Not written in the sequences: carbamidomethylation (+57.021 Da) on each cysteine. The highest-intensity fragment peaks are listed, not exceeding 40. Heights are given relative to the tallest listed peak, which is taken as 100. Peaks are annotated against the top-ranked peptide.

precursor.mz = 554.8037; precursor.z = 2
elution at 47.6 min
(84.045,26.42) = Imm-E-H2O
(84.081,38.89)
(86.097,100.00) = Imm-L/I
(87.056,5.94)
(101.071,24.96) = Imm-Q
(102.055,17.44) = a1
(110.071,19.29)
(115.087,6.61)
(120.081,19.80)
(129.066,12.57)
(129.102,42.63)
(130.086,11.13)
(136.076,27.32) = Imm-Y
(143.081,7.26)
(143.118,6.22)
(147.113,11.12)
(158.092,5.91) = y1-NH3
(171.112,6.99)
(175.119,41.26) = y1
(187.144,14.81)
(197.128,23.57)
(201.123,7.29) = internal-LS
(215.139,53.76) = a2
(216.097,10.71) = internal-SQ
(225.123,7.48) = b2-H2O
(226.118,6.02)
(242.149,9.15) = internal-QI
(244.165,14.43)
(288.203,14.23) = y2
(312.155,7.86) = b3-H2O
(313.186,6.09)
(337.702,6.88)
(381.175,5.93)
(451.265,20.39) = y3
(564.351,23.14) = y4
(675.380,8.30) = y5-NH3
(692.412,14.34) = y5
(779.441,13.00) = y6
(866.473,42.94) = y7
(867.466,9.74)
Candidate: ELSSQIYLR (prob. 0.99)
Mods: none
Chemical formula: C49H81N13O16
Theoretical neutral mass: 1107.5924 Da
Mass error: +0.4 ppm
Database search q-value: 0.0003
Neutral mass: 1107.593 Da

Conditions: The protease used was trypsin. These are HCD spectra acquired on Q Exactive.